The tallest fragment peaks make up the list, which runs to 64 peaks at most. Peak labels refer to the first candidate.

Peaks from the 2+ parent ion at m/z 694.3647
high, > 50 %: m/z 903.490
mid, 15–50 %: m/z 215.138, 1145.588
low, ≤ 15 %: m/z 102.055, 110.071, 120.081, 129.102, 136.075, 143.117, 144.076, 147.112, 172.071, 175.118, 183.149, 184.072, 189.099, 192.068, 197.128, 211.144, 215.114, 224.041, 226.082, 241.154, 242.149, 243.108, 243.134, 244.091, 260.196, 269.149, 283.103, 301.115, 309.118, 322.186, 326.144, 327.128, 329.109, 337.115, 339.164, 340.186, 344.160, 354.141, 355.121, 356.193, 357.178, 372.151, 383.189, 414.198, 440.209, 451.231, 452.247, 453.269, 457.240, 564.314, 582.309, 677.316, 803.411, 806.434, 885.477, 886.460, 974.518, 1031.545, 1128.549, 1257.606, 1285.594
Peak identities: 102.055 = imm E, 120.081 = imm F, 144.076 = int(NG-CO), 172.071 = int(NG), 175.118 = y1, 183.149 = int(PL-CO), 211.144 = int(PL), 215.138 = a2, 226.082 = int(EN-H2O), 243.108 = int(NGA), 243.134 = b2, 244.091 = int(EN), 283.103 = int(ENG-H2O), 301.115 = int(ENG), 322.186 = y2, 339.164 = b3-H2O, 340.186 = int(PLE), 357.178 = b3, 372.151 = int(ENGA), 414.198 = b4, 451.231 = y3, 452.247 = y7++, 453.269 = int(PLEL), 564.314 = y4, 582.309 = int(PLELE), 806.434 = y6, 885.477 = y7-H2O, 886.460 = y7-NH3, 903.490 = y7, 974.518 = y8, 1031.545 = y9, 1128.549 = y10-NH3, 1145.588 = y10, 1257.606 = y11-NH3
Leading candidate: LENGAPLELEFR (secure, 99%)
Modifications: none | Chemical formula: C62H98N16O20 | Order not shown by the fragments: L1-E2, L7-E8

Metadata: Proteins were digested with trypsin. Measurements were performed with Q Exactive HF as the instrument.